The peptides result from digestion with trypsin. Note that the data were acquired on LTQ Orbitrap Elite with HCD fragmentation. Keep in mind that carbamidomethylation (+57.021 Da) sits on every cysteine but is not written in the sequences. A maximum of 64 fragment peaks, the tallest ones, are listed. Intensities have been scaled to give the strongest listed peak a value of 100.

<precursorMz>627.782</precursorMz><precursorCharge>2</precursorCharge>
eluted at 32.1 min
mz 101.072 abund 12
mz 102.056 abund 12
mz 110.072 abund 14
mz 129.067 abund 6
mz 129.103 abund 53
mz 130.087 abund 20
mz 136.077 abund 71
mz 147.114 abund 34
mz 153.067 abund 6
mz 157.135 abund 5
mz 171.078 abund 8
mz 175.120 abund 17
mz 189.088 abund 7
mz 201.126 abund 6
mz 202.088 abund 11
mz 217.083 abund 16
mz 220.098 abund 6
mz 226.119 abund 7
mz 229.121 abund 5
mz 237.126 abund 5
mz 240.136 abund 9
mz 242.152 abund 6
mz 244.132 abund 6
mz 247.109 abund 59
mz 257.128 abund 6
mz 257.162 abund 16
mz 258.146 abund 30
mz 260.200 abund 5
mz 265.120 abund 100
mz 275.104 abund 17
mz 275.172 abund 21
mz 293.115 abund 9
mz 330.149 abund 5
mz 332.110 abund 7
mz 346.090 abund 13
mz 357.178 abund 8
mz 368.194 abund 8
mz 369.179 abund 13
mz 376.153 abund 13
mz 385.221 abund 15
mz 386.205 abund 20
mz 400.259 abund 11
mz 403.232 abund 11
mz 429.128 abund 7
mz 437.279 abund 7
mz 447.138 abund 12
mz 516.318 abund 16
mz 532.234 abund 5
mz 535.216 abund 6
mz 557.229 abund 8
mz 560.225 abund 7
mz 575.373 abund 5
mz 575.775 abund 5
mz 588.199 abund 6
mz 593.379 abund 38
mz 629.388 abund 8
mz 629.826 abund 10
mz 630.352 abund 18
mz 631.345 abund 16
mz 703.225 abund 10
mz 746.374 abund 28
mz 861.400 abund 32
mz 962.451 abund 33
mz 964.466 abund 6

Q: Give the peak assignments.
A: {"147.114": "y1 +K", "275.172": "y2 +Q", "403.232": "y3 +Q", "516.318": "y4 +L", "631.345": "y5 +D", "746.374": "y6 +D", "861.400": "y7 +D", "962.451": "y8 +T", "293.115": "b2 +EY", "129.103": "y1-H2O", "130.087": "y1-NH3", "257.162": "y2-H2O", "258.146": "y2-NH3", "385.221": "y3-H2O", "386.205": "y3-NH3", "275.104": "b2-H2O", "376.153": "b3-H2O", "102.056": "a1", "265.120": "a2", "189.088": "TD-CO internal", "201.126": "DL-CO internal", "217.083": "TD internal", "229.121": "DL internal", "242.152": "LQ internal", "257.128": "QQ internal", "332.110": "TDD internal", "346.090": "DDD internal", "357.178": "DLQ internal", "447.138": "TDDD internal", "101.072": "immonium Q", "136.077": "immonium Y"}

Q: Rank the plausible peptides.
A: EYTDDDLQQK
Reliability: 0.99

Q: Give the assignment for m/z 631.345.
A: For m/z 631.345, the assignment is y5: the last 5 residues (DLQQK), charge 1+.

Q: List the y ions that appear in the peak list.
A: y1, y2, y3, y4, y5, y6, y7 and y8.